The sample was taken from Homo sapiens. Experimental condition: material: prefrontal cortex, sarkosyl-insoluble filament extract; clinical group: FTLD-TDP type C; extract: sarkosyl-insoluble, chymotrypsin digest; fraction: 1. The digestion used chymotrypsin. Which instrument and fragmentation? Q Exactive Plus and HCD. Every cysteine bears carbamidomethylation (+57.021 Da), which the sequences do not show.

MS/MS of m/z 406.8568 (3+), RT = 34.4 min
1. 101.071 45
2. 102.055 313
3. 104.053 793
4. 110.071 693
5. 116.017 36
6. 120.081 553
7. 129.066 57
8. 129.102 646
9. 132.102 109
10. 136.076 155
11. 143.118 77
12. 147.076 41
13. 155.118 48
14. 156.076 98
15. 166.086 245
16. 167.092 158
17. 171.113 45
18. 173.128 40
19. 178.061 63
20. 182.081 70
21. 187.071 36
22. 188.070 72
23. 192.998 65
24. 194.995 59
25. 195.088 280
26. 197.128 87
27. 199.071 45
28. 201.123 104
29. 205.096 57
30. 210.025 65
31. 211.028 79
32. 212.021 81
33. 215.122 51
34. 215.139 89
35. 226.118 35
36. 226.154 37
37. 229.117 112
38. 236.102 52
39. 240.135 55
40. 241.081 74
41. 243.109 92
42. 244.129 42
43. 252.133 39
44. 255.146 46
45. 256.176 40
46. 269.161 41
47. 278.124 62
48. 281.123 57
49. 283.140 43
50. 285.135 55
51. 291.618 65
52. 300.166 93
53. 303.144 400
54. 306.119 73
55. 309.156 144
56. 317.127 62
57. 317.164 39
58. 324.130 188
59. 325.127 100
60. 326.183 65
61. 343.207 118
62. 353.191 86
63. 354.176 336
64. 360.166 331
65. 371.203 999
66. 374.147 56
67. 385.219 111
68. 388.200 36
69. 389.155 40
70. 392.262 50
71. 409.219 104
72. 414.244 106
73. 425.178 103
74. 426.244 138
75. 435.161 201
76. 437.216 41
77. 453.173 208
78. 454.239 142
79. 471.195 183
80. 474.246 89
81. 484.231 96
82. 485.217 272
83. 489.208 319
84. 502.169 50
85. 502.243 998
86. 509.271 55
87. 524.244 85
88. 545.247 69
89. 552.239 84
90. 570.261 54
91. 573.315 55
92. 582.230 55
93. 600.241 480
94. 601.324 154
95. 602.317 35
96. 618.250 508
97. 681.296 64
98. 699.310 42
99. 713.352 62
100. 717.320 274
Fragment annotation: immonium E (102.055); immonium M (104.053); immonium H (110.071); immonium F (120.081); y1 (166.086); int(GH-CO) (167.092); int(EG) (187.071); int(GH) (195.088); int(VE-CO) (201.123); int(VE) (229.117); y4-H2O 2+ (236.102); b5-NH3 2+ (243.109); b3-NH3 (283.140); y2-H2O (285.135); b3 (300.166); y2 (303.144); int(EGH-H2O) (306.119); int(NAM) (317.127); int(EGH) (324.130); a4 (343.207); b4-H2O (353.191); b4-NH3 (354.176); y3 (360.166); b4 (371.203); int(GNAM) (374.147); int(EEGH) (453.173); y4-H2O (471.195); a5 (474.246); b5-H2O (484.231); b5-NH3 (485.217); y4 (489.208); b5 (502.243); y5-H2O (600.241); y5 (618.250); y6-H2O (699.310); y6 (717.320)
Putative peptide: KGNAMVEEGHF, firm
Intensity explained: 66% | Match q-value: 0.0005 | From protein: Spectrin alpha chain, non-erythrocytic 1 (SPTAN1, Q13813) | Neutral mass: 1217.549 Da | Specificity: one end was not made by the enzyme